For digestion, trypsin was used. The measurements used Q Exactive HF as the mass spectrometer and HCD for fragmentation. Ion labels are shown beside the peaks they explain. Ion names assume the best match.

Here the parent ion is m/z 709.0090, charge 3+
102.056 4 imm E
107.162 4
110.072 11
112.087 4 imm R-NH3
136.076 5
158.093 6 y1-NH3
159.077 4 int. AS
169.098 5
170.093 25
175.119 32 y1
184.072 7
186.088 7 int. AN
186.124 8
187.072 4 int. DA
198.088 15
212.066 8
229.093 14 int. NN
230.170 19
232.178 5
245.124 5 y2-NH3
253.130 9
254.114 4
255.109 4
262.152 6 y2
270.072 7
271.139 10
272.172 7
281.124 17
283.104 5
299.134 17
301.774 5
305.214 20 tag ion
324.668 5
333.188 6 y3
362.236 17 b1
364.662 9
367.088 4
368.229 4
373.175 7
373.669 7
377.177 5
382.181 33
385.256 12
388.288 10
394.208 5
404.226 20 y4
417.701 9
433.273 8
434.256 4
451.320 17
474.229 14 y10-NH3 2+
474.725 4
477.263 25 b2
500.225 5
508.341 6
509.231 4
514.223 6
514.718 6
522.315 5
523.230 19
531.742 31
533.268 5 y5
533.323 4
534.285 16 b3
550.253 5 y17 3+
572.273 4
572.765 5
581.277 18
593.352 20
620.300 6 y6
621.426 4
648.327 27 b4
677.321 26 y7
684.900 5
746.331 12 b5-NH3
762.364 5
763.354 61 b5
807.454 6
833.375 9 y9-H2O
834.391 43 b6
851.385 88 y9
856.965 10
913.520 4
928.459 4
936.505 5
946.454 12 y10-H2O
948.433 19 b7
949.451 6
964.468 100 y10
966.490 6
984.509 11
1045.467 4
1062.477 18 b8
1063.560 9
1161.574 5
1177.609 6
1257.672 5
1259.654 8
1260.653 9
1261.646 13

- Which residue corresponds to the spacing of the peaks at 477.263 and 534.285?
  A residue mass of 57.021, that of glycine (G), matches the observed gap of 57.022.

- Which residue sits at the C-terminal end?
  R, arginine.

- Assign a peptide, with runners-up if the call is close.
  (tmtpro)-GDGNDANNVLSSGSEAASR
Est. probability: 0.99